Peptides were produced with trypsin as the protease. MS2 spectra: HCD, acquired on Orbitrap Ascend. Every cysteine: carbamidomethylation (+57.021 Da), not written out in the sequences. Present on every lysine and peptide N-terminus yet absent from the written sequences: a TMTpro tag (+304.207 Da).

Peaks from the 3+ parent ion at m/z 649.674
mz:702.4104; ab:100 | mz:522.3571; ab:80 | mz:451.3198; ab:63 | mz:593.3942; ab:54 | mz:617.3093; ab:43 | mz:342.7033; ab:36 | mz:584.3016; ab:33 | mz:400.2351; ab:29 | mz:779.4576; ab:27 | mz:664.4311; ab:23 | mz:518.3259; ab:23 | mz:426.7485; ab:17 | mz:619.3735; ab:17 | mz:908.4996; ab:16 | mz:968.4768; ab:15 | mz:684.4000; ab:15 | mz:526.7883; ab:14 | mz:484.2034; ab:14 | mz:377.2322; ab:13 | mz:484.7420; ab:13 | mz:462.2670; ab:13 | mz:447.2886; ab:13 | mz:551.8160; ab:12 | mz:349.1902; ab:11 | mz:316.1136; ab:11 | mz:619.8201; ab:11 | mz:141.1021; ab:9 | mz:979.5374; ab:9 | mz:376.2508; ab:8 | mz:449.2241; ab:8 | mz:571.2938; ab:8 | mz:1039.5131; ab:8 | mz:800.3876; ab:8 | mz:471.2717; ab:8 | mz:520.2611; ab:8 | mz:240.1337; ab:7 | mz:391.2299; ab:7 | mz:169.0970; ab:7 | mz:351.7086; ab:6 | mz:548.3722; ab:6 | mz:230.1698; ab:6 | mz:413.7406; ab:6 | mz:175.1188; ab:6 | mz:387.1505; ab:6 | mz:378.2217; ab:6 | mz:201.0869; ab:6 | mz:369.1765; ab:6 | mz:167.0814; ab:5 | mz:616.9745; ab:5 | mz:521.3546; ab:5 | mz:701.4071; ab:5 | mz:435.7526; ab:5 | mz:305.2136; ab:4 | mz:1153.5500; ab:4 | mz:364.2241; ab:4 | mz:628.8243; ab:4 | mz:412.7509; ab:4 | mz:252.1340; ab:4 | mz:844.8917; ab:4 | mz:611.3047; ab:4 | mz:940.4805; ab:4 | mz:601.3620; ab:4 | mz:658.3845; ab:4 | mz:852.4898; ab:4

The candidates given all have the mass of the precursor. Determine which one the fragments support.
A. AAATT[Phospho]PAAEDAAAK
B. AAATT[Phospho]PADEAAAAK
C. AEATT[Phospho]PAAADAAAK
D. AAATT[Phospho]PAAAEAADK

Best fit: A
Count the b and y ions that match: 14 for A, 11 for B, 6 for C and 10 for D.

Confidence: 0.95
Explained peaks:
m/z 702.4104: b5-H3PO4
m/z 522.3571: y2
m/z 451.3198: y1
m/z 593.3942: y3
m/z 779.4576: y5
m/z 664.4311: y4
m/z 518.3259: b3
m/z 619.3735: b4
m/z 908.4996: y6
m/z 968.4768: b7
m/z 484.2034: int(PAAED)
m/z 447.2886: b2
m/z 316.1136: int(AED)
m/z 141.1021: int(PA-CO)
m/z 979.5374: y7
m/z 376.2508: b1
m/z 1039.5131: b8
m/z 800.3876: b5
m/z 240.1337: int(PAA)
m/z 169.0970: int(PA)
m/z 387.1505: int(AAED)
m/z 201.0869: int(AE)
m/z 369.1765: int(PAAE)
m/z 305.2136: cleaved tag
m/z 940.4805: a7
m/z 601.3620: b4-H2O